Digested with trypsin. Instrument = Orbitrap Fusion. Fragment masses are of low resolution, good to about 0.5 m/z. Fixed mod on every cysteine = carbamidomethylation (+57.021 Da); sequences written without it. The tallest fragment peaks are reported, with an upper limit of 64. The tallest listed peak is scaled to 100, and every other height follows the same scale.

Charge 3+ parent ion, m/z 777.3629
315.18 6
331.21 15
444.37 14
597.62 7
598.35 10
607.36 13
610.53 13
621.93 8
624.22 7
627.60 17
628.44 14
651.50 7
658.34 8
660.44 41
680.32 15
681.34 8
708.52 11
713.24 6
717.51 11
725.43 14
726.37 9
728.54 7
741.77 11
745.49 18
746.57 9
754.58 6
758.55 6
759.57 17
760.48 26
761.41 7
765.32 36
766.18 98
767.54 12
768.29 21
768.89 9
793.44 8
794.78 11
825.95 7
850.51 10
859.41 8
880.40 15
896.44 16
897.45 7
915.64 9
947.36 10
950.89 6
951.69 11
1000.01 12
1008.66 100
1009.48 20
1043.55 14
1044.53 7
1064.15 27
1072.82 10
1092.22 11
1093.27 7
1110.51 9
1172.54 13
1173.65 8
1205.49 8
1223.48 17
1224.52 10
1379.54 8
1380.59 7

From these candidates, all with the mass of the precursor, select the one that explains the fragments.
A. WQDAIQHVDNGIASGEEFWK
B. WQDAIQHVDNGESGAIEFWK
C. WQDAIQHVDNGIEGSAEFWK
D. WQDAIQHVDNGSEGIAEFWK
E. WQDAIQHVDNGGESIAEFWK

The answer is WQDAIQHVDNGGESIAEFWK, option E.

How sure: 99%
Ions assigned:
y5: 680.32
y6: 793.44
y7: 880.40
y14^2: 794.78
y16^2: 915.64
y17^2: 950.89
y18^2: 1008.66
y19^2: 1072.82
b15^2: 825.95
b14-H2O^2: 760.48
y5 isotope: 681.34